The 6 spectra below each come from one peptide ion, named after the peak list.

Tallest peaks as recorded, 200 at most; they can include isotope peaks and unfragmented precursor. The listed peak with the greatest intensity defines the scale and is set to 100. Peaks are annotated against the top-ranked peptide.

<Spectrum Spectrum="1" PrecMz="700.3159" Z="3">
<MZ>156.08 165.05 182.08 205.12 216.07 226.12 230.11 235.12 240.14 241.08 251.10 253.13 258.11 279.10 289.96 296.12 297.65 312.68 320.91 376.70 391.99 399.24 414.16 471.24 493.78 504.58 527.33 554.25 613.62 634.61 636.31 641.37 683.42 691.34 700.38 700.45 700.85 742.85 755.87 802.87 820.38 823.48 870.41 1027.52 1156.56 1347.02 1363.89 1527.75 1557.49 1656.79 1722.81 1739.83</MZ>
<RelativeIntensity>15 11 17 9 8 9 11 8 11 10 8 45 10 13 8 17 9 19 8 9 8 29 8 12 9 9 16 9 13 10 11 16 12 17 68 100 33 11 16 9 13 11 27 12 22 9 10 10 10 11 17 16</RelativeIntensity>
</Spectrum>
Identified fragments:
m/z 182.08: y1 +Y
m/z 296.12: y2 +N
m/z 399.24: b3 +RIE
m/z 527.33: b4 +K
m/z 641.37: b5 +N
m/z 1027.52: b8 +QEE
m/z 1156.56: b9 +E
m/z 1527.75: b12 +KDQ
m/z 1656.79: b13 +E
m/z 279.10: y2-NH3
m/z 312.68: b5-NH3²⁺
m/z 376.70: b6-NH3²⁺
m/z 691.34: b11-H2O²⁺
m/z 755.87: b12-NH3²⁺
m/z 820.38: b13-NH3²⁺
m/z 1739.83: b14-CH4SO
Rank 1: RIEKNQEEEKDQEM(+15.99)NY (confidence 0.99)
PTMs: oxidation on M14
Explained intensity: 30%

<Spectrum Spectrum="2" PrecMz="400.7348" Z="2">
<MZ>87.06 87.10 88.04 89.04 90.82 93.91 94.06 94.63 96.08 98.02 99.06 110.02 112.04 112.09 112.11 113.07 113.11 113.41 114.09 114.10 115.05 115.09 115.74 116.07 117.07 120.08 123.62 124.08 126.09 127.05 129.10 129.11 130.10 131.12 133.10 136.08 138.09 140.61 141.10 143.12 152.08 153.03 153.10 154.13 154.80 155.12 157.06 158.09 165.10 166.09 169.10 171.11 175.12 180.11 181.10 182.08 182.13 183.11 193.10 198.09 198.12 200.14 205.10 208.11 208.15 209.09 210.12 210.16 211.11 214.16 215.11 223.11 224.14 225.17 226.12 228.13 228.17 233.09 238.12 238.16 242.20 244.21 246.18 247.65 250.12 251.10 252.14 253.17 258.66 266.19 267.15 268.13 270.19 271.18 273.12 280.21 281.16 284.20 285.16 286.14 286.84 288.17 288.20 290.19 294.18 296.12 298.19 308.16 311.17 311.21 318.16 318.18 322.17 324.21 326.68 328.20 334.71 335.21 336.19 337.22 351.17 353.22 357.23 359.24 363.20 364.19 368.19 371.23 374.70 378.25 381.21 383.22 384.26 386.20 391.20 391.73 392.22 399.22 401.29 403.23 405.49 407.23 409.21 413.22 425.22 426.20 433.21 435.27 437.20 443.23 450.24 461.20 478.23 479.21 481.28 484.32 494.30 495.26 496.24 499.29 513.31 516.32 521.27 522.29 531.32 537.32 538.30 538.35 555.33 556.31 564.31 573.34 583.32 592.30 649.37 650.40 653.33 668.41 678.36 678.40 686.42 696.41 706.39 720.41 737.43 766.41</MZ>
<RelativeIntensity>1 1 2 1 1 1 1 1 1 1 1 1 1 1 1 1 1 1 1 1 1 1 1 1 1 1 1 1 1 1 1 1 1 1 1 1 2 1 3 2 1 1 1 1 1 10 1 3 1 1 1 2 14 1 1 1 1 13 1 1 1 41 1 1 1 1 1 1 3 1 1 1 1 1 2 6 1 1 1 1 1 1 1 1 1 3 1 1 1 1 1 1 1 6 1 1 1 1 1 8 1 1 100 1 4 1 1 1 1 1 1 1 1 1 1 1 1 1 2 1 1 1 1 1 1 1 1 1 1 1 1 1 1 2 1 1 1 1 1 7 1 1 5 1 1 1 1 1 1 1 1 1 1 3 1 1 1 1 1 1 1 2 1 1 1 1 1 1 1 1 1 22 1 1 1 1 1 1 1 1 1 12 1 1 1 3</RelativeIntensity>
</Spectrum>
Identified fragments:
m/z 175.12: y1 +R
m/z 288.20: y2 +I
m/z 403.23: y3 +D
m/z 516.32: y4 +L
m/z 258.66: y4²⁺
m/z 573.34: y5 +G
m/z 686.42: y6 +L
m/z 228.13: b2 +NL
m/z 285.16: b3 +G
m/z 158.09: y1-NH3
m/z 270.19: y2-H2O
m/z 271.18: y2-NH3
m/z 386.20: y3-NH3
m/z 499.29: y4-NH3
m/z 555.33: y5-H2O
m/z 556.31: y5-NH3
m/z 668.41: y6-H2O
m/z 334.71: y6-H2O²⁺
m/z 210.12: b2-H2O
m/z 211.11: b2-NH3
m/z 267.15: b3-H2O
m/z 268.13: b3-NH3
m/z 381.21: b4-NH3
m/z 495.26: b5-H2O
m/z 496.24: b5-NH3
m/z 87.06: a1
m/z 200.14: a2
m/z 391.73: precursor-H2O²⁺
m/z 392.22: precursor-NH3²⁺
m/z 143.12: LG-CO internal
m/z 171.11: LG internal
m/z 284.20: LGL internal
m/z 286.14: GLD internal
m/z 399.22: LGLD internal
m/z 88.04: imm. D
m/z 112.09: imm. R-NH3
m/z 129.11: imm. R
m/z 89.04: imm. D 13C
Rank 1: NLGLDIR (confidence 0.99)
PTMs: none
Explained intensity: 72%

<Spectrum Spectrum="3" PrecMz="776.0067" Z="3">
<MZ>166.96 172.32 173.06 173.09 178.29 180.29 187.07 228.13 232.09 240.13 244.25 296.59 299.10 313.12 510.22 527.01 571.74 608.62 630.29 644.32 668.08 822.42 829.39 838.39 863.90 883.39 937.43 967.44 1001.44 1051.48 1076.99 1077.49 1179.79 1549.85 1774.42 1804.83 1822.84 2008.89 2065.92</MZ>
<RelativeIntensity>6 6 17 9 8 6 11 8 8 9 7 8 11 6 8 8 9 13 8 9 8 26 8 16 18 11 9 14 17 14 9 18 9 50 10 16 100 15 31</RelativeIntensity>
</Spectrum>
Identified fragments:
m/z 822.42: y7
m/z 937.43: y8 +D
m/z 1051.48: y10 +GG
m/z 1822.84: y16
m/z 2008.89: y18 +GE
m/z 2065.92: y19 +G
m/z 1076.99: y20²⁺ +S
m/z 173.06: b2 +DG
m/z 1804.83: y16-H2O
m/z 967.44: y17-H2O²⁺
m/z 299.10: b4-H2O
m/z 232.09: a3
m/z 187.07: GE internal
m/z 1077.49: y20²⁺ 13C
Rank 1: DGSGGEPPRYEEGGDGERKEGF selected as M+1 (confidence 0.90)
PTMs: none
Explained intensity: 52%

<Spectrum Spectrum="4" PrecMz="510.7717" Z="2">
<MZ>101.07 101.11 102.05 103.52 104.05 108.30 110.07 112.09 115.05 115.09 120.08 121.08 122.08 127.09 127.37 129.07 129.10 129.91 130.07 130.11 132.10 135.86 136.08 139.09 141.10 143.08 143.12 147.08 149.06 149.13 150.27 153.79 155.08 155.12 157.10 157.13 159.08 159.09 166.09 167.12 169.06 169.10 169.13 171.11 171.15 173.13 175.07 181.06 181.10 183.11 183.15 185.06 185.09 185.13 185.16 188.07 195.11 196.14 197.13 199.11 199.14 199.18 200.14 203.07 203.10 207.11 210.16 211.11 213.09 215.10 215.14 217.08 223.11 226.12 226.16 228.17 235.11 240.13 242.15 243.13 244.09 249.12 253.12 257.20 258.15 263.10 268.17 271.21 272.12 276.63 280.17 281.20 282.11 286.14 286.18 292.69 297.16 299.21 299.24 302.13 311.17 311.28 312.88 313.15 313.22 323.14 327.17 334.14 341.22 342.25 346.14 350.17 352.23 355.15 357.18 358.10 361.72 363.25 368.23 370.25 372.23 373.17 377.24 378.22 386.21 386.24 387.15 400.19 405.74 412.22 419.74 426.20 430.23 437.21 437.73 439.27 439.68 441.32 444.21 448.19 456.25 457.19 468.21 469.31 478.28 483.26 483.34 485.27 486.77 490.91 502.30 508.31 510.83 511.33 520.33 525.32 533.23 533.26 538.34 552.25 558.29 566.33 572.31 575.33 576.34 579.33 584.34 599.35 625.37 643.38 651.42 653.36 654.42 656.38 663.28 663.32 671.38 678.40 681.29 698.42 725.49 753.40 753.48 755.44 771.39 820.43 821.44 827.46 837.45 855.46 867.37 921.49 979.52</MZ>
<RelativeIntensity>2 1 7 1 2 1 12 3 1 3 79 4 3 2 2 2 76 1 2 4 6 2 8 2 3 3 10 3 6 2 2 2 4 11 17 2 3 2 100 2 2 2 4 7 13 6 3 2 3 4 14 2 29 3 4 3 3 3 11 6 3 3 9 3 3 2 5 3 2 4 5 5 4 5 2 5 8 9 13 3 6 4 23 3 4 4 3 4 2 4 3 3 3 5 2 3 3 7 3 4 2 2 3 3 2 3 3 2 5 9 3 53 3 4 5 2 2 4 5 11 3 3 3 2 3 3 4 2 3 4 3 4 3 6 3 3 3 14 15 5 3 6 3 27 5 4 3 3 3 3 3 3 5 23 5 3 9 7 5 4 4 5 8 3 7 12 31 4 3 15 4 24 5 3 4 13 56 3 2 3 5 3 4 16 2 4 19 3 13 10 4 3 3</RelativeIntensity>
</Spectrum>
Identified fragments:
m/z 166.09: y1 +F
m/z 253.12: y2 +S
m/z 350.17: y3 +P
m/z 437.21: y4 +S
m/z 228.17: b2 +KV
m/z 299.21: b3 +A
m/z 370.25: b4 +A
m/z 469.31: b5 +V
m/z 584.34: b6 +D
m/z 671.38: b7 +S
m/z 855.46: b9 +PS
m/z 235.11: y2-H2O
m/z 210.16: b2-H2O
m/z 281.20: b3-H2O
m/z 352.23: b4-H2O
m/z 226.16: b5-H2O²⁺
m/z 566.33: b6-H2O
m/z 653.36: b7-H2O
m/z 837.45: b9-H2O
m/z 101.11: a1
m/z 271.21: a3
m/z 342.25: a4
m/z 441.32: a5
m/z 643.38: a7
m/z 827.46: a9
m/z 115.09: AA-CO internal
m/z 143.08: AA internal
m/z 143.12: VA-CO internal
m/z 157.10: SP-CO internal
m/z 171.11: VA internal
m/z 175.07: DS-CO internal
m/z 185.06: DS-H2O internal
m/z 185.09: SP internal
m/z 203.07: DS internal
m/z 215.10: VD internal
m/z 242.15: VAA internal
m/z 272.12: SPS internal
m/z 286.14: AVD internal
m/z 302.13: VDS internal
m/z 341.22: VAAV internal
m/z 357.18: AAVD internal
m/z 373.17: AVDS internal
m/z 387.15: DSPS internal
m/z 120.08: imm. F
m/z 121.08: imm. F 13C
Rank 1: KVAAVDSPSF (confidence 0.99)
PTMs: none
Explained intensity: 48%

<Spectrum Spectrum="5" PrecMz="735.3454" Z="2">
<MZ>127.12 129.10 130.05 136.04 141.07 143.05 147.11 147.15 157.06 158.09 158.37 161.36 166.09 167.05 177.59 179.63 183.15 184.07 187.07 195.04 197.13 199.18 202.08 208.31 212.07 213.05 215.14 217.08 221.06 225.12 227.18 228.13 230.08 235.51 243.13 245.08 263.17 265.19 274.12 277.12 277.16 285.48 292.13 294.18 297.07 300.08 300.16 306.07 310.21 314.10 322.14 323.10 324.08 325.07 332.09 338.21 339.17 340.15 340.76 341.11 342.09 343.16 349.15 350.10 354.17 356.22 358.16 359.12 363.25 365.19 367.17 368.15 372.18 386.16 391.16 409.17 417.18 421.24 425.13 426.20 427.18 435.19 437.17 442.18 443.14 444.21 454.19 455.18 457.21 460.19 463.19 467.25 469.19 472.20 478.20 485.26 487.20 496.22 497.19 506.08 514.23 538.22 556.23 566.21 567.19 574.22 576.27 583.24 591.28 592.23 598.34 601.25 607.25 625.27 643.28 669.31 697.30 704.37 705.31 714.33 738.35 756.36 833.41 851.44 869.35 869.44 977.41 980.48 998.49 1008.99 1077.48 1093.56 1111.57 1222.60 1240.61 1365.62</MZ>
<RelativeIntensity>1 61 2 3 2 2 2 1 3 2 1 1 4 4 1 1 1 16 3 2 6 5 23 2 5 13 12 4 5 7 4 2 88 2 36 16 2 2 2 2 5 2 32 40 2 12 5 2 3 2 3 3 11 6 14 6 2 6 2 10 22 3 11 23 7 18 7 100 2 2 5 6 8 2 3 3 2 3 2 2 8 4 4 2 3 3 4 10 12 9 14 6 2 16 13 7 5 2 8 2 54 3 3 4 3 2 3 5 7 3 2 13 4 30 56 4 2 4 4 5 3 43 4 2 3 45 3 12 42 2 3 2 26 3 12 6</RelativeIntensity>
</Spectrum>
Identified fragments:
m/z 166.09: y1 +F
m/z 294.18: y2 +K
m/z 457.21: y3 +M(+31.99)
m/z 514.23: y4 +G
m/z 643.28: y5 +E
m/z 756.36: y6 +I
m/z 869.44: y7 +L
m/z 998.49: y8 +E
m/z 1111.57: y9 +L
m/z 1240.61: y10 +E
m/z 230.08: b2 +ND
m/z 359.12: b3 +E
m/z 472.20: b4 +L
m/z 601.25: b5 +E
m/z 714.33: b6 +L
m/z 277.16: y2-NH3
m/z 625.27: y5-H2O
m/z 738.35: y6-H2O
m/z 851.44: y7-H2O
m/z 980.48: y8-H2O
m/z 1093.56: y9-H2O
m/z 1222.60: y10-H2O
m/z 212.07: b2-H2O
m/z 213.05: b2-NH3
m/z 341.11: b3-H2O
m/z 342.09: b3-NH3
m/z 454.19: b4-H2O
m/z 455.18: b4-NH3
m/z 583.24: b5-H2O
m/z 697.30: b6-NH3
m/z 202.08: a2
m/z 444.21: a4
m/z 187.07: EG internal
m/z 199.18: LI-CO internal
m/z 215.14: EL-CO internal
m/z 217.08: DE-CO internal
m/z 221.06: GM(+31.99) internal
m/z 225.12: EL-H2O internal
m/z 227.18: LI internal
m/z 243.13: EL internal
m/z 245.08: DE internal
m/z 292.13: M(+31.99)K internal
m/z 300.16: IEG internal
m/z 332.09: EGM(+31.99)-H2O internal
m/z 338.21: LEL-H2O internal
m/z 340.15: DEL-H2O internal
m/z 349.15: GM(+31.99)K internal
m/z 350.10: EGM(+31.99) internal
m/z 354.17: ELE-H2O internal
m/z 356.22: LEL internal
m/z 358.16: DEL internal
m/z 372.18: ELE internal
m/z 463.19: IEGM(+31.99) internal
m/z 478.20: EGM(+31.99)K internal
m/z 485.26: ELEL internal
m/z 487.20: DELE internal
Rank 1: NDELELIEGM(+31.99)KF (confidence 0.90)
PTMs: dioxidation on M10
Explained intensity: 75%

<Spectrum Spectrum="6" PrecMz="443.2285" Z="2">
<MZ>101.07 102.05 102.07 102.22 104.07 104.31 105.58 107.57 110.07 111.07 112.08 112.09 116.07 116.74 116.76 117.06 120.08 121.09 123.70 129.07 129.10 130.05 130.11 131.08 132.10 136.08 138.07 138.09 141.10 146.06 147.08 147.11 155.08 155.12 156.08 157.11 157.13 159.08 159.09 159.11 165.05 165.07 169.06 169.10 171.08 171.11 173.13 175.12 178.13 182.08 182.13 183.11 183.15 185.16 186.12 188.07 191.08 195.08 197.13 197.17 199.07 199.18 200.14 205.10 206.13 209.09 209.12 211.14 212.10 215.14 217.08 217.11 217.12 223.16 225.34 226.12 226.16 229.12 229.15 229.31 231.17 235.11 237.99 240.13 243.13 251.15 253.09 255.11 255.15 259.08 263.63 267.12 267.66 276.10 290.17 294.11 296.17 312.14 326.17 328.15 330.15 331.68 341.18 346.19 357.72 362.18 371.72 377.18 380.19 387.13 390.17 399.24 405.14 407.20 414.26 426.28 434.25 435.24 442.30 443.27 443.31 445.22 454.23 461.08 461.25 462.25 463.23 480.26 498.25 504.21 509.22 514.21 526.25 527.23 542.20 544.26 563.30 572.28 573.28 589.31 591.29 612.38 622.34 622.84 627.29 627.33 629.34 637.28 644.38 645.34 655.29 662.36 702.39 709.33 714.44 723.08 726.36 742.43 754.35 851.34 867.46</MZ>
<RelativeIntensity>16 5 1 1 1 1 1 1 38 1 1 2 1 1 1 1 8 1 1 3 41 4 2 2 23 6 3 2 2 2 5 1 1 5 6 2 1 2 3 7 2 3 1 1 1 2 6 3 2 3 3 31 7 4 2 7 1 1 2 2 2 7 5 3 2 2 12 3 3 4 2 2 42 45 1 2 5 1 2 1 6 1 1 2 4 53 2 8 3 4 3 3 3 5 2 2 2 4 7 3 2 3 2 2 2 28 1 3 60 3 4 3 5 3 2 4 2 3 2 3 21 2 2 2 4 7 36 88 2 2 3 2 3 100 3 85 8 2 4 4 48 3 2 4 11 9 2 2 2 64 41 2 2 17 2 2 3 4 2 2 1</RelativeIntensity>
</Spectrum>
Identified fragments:
m/z 132.10: y1 +L
m/z 231.17: y2 +V
m/z 251.15: b2 +HI
m/z 380.19: b3 +E
m/z 527.23: b4 +M(+15.99)
m/z 655.29: b5 +Q
m/z 328.15: b5²⁺
m/z 754.35: b6 +V
m/z 362.18: b3-H2O
m/z 463.23: b4-CH4SO
m/z 509.22: b4-H2O
m/z 255.11: b4-H2O²⁺
m/z 591.29: b5-CH4SO
m/z 637.28: b5-H2O
m/z 223.16: a2
m/z 627.29: a5
m/z 726.36: a6
m/z 387.13: EM(+15.99)Q-H2O internal
m/z 390.17: IEM(+15.99) internal
m/z 405.14: EM(+15.99)Q internal
m/z 504.21: EM(+15.99)QV internal
m/z 101.07: imm. Q
m/z 102.05: imm. E
m/z 110.07: imm. H
m/z 102.07: imm. Q 13C
m/z 111.07: imm. H 13C
Rank 1: HIEM(+15.99)QVL (confidence 0.99)
PTMs: oxidation on M4
Explained intensity: 42%

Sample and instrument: Sample: Caenorhabditis elegans. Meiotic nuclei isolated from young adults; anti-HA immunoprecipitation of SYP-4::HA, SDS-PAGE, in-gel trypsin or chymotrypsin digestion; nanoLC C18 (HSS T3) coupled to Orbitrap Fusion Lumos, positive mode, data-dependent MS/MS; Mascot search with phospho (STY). Cleavage enzyme: chymotrypsin.